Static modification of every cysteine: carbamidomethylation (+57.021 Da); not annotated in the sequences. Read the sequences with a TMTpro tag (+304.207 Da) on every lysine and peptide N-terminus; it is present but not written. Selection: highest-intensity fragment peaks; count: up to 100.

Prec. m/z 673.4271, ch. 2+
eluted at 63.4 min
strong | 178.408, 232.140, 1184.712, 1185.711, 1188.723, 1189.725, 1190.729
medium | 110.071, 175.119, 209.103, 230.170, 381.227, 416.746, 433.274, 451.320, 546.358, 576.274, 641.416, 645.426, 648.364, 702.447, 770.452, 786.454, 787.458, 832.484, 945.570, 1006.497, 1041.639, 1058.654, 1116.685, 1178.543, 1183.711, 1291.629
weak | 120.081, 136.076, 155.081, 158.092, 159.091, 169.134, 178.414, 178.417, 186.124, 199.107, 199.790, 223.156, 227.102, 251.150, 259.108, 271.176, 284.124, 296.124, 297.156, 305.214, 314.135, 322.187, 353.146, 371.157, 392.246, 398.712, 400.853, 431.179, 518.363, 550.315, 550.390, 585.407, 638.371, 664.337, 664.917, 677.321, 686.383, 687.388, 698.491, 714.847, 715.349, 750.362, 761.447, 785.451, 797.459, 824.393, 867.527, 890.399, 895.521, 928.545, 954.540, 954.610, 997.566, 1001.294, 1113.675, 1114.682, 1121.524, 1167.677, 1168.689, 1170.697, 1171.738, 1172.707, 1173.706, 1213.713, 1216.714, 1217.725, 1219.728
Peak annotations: {"y1": 175.119, "y5": 585.407, "y6": 698.491, "y8": 954.610, "b1": 392.246, "b3": 648.364, "b4": 761.447, "b5": 832.484, "b6": 945.570, "b7": 1058.654, "b8": 1171.738, "y1-NH3": 158.092, "y2-NH3": 271.176, "b6-NH3": 928.545, "prec-NH3 2+": 664.917, "whole tag": 305.214}
Proposed sequence: SQQLALLLR
Confidence in the match: 90%
Mods: only the fixed ones
Elemental formula: C54[13C]7H109N15[15N]2O16
Protein: Cadherin EGF LAG seven-pass G-type receptor 2 (CELSR2, Q9HCU4)
Position in protein: 2052-2060
Protein's organism: Homo sapiens
Observed mass: 1344.840 Da

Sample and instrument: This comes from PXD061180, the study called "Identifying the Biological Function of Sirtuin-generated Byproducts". The sample comes from Homo sapiens. Sample conditions: strain: HCT116; material: cell lysate; extract: soluble fraction after 48-58 °C heat gradient; multiplexed treatments: water control, O-acetyl-ADP-ribose, ADP-ribose, nicotinamide, NAD, AMP (1 mM each). enzyme=trypsin. The peptide ions were fragmented by HCD; the mass spectrometer was Orbitrap Fusion Lumos.